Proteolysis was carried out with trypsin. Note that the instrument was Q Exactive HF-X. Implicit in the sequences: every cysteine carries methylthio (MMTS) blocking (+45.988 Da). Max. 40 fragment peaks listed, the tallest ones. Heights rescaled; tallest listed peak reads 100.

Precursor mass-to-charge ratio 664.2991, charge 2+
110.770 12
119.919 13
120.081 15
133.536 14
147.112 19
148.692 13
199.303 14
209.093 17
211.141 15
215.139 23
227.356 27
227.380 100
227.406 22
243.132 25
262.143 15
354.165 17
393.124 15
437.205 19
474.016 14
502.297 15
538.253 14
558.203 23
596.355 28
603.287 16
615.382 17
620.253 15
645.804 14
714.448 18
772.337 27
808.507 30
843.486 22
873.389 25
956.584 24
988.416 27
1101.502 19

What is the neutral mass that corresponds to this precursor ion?
By the relation M = (m/z − 1.00728) × 2, M is 1326.584 Da.

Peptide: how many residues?
11 residues.

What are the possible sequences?
EPLDTTLCFDK
Confidence: 99%

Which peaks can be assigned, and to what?
147.11 = y1; 262.14 = y2; 558.20 = y4; 772.34 = y6; 873.39 = y7; 988.42 = y8; 1101.50 = y9; 209.09 = b2-H2O; 437.21 = b4-H2O; 538.25 = b5-H2O; 120.08 = F immonium

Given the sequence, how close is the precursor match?
+0.1 ppm, based on a calculated m/z of 664.2991.